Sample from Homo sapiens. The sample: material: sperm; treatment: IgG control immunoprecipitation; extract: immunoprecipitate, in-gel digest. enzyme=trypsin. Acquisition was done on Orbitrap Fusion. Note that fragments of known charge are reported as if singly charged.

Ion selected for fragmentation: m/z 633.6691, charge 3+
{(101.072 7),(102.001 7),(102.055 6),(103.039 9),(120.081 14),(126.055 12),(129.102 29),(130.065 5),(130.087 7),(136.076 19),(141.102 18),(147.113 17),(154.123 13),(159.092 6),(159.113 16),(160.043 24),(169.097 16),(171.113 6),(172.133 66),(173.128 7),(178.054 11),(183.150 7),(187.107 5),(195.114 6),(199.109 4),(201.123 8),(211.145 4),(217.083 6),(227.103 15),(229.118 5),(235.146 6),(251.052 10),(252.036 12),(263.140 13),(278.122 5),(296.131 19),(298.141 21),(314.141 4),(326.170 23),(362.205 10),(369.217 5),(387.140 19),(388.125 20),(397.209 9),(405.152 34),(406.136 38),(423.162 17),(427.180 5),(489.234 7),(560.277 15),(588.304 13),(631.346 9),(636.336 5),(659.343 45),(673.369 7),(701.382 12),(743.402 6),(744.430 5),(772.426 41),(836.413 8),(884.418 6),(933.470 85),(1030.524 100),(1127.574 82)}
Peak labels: [(147.113, "y1 +K"), (636.336, "y5"), (836.413, "y7 +AE"), (933.470, "y8 +P"), (1030.524, "y9 +P"), (1127.574, "y10 +P"), (169.097, "b2 +AP"), (298.141, "b3 +Q[Deamidated]"), (397.209, "b4 +V"), (560.277, "b5 +Y"), (659.343, "b6 +V"), (772.426, "b7 +L"), (129.102, "y1-H2O"), (130.087, "y1-NH3"), (141.102, "a2"), (631.346, "a6"), (744.430, "a7"), (183.150, "internal-LP-CO"), (195.114, "internal-PP"), (199.109, "internal-PQ[Deamidated]-CO"), (201.123, "internal-Q[Deamidated]V-CO"), (211.145, "internal-LP"), (227.103, "internal-PQ[Deamidated]"), (229.118, "internal-Q[Deamidated]V"), (235.146, "internal-VY-CO"), (263.140, "internal-VY"), (326.170, "internal-PQ[Deamidated]V"), (362.205, "internal-VYV"), (427.180, "internal-PAEE"), (489.234, "internal-PQ[Deamidated]VY"), (588.304, "internal-PQ[Deamidated]VYV"), (102.055, "Imm-E"), (136.076, "Imm-Y")]
Sequence: APQ[Deamidated]VYVLPPPAEEMTKK
Certainty: 0.98
Modified residues: deamidation on Q3
Precursor mass error: -0.2 ppm
Explained intensity: 61%
Backbone bonds with an ion: 11 of 16
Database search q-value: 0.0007
Observed mass: 1897.985 Da
Stretches of unproven order: A1-P2, A11-E12, E13-K16